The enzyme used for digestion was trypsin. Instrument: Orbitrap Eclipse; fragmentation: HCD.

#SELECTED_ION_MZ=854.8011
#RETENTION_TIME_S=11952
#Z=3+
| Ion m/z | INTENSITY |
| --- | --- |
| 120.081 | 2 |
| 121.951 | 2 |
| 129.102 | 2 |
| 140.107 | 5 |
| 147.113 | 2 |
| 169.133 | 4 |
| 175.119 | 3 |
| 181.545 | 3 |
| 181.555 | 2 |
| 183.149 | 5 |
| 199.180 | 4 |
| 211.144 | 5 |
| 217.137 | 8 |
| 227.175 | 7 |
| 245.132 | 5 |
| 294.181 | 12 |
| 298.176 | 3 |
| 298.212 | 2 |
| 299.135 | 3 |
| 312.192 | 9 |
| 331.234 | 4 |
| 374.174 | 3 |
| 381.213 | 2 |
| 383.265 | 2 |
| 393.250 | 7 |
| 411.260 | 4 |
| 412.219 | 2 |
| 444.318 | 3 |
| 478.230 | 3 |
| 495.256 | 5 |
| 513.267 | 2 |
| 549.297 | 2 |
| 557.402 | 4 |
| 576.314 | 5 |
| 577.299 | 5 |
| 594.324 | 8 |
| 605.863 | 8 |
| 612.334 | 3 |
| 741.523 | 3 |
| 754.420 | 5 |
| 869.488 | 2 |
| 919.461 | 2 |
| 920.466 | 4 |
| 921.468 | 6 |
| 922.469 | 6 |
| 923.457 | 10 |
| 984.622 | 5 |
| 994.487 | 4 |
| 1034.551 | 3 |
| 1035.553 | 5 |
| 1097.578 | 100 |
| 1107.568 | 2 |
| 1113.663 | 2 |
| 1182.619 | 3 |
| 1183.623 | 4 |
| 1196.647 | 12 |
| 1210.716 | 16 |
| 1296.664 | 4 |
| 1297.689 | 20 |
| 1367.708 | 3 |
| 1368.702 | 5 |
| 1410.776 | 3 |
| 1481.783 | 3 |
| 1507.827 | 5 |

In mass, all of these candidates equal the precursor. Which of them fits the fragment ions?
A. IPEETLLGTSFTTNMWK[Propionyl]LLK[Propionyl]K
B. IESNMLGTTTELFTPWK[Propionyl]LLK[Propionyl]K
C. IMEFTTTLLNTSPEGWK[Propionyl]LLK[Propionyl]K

Selected: C, IMEFTTTLLNTSPEGWK[Propionyl]LLK[Propionyl]K. b and y ion matches: 6 for A, 5 for B and 11 for C.

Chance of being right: 0.85
Next best: IMEFTTTLLNTSPEGWK[Propionyl]LLKK[Propionyl] 0.05
Fragment assignments (best match): 120.081 [imm. F], 129.102 [y1-H2O], 147.113 [y1], 217.137 [a2], 245.132 [b2], 331.234 [y2], 374.174 [b3], 444.318 [y3], 557.402 [y4], 605.863 [y9^2], 741.523 [y5], 919.461 [b8-H2O], 984.622 [y7], 994.487 [b17-H2O^2], 1113.663 [y8], 1210.716 [y9]